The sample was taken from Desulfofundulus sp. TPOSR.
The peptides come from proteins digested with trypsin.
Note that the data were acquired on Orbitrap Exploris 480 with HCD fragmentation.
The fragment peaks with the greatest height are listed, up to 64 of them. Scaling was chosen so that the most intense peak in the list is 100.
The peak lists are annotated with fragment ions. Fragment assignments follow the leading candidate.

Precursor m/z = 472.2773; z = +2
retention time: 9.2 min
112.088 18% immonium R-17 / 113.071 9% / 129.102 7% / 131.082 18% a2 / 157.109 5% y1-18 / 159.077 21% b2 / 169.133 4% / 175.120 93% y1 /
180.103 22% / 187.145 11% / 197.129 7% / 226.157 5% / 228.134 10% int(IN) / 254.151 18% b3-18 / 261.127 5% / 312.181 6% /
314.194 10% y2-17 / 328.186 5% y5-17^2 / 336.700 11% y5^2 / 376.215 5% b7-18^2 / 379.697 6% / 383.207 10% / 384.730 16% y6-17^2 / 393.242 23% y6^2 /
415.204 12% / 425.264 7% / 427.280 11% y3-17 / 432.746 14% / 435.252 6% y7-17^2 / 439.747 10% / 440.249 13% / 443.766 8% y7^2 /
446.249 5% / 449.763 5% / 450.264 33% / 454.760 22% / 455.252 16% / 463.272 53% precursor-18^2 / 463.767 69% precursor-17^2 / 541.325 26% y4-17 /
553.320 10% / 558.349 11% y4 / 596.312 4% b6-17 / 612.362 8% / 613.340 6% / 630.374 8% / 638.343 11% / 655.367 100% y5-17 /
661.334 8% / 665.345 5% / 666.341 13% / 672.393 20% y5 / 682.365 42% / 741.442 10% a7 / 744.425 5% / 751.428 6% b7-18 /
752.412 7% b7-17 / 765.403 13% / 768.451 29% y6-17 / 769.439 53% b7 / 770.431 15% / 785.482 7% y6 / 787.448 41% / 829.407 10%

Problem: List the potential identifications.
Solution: GTINNIRR
Certainty: 99%